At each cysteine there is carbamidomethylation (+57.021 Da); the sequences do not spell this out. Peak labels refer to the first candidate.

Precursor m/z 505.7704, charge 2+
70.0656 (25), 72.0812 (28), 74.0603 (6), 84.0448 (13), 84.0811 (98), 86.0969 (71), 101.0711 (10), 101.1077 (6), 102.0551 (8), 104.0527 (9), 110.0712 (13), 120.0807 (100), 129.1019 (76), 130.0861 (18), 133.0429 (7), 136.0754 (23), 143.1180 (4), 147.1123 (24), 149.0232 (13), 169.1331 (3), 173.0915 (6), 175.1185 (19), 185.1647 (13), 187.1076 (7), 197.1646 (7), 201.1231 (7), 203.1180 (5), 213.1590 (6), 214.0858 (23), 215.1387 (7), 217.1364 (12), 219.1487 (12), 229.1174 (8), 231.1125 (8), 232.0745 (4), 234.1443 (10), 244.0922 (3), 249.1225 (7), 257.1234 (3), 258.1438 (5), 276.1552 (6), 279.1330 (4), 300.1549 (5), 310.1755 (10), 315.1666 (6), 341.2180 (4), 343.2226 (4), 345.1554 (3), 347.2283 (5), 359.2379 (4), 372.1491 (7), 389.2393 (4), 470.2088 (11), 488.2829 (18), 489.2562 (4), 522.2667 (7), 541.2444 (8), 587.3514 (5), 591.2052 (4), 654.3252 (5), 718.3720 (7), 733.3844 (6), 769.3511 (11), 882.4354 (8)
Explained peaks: 84.0811: imm(K-NH3), 86.0969: imm(L/I), 101.1077: a1, 129.1019: y1-H2O, 130.0861: y1-NH3, 133.0429: imm(C(cam)), 136.0754: imm(Y), 147.1123: y1, 300.1549: internal-DIA, 310.1755: y2, 345.1554: internal-IAC, 470.2088: y3, 541.2444: y4, 654.3252: y5, 769.3511: y6, 882.4354: y7
Match: KLDIACYK, probability 99%
Modifications: only the fixed ones
Formula: C45H75N11O13S
Monoisotopic mass: 1009.5267 Da
Error: -0.4 ppm
Intensity explained: 43%
Cleavages seen: 7 of 7
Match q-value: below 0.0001
Species: Schistosoma mansoni
Observed mass: 1009.526 Da

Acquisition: The sample was taken from Schistosoma mansoni. Conditions of this sample: material: male head; time: adult, 45 days after mouse infection; sex: male. For digestion, trypsin was used.